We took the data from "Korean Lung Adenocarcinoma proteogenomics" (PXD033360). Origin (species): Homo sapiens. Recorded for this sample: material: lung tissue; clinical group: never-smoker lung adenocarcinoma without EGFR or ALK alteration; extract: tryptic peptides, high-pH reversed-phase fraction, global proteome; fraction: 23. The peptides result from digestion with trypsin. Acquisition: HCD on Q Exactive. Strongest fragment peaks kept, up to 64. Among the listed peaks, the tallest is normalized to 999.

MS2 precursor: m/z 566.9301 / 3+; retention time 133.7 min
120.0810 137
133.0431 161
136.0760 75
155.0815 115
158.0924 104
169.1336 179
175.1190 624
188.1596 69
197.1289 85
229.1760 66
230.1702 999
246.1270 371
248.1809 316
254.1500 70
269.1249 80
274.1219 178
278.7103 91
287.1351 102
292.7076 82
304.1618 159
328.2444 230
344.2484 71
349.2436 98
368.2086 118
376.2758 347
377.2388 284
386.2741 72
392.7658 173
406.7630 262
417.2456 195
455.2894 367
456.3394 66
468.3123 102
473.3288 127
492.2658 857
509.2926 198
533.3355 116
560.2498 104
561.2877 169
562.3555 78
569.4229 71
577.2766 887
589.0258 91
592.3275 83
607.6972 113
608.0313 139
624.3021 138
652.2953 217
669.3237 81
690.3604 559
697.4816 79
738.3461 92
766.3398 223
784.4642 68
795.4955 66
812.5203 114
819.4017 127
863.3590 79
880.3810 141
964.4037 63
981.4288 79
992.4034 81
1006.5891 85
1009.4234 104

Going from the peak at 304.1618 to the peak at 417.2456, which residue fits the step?
The separation is 113.0838, consistent with leucine or isoleucine (L/I) at residue mass 113.0841.

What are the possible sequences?
[+229.1629]-FDC[+57.0215]NNEIC[+57.0215]IER
Match confidence: 99%

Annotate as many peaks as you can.
120.0810 [immonium F]; 133.0431 [immonium C(cam)]; 158.0924 [y_1-NH3]; 175.1190 [y_1]; 230.1702 [tag ion]; 246.1270 [internal-IC[+57.0215]-CO]; 274.1219 [internal-IC[+57.0215]]; 287.1351 [y_2-NH3]; 304.1618 [y_2]; 349.2436 [a_1]; 377.2388 [b_1]; 417.2456 [y_3]; 492.2658 [b_2]; 560.2498 [y_4-NH3]; 577.2766 [y_4]; 624.3021 [a_3]; 652.2953 [b_3]; 690.3604 [y_5]; 738.3461 [a_4]; 766.3398 [b_4]; 819.4017 [y_6]; 863.3590 [b_5-NH3]; 880.3810 [b_5]; 981.4288 [a_6]; 992.4034 [b_6-NH3]; 1009.4234 [b_6]

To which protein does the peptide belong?
UMP-CMP kinase (CMPK1, P30085), residues 120 to 130.

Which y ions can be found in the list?
y1, y2, y3, y4, y5 and y6.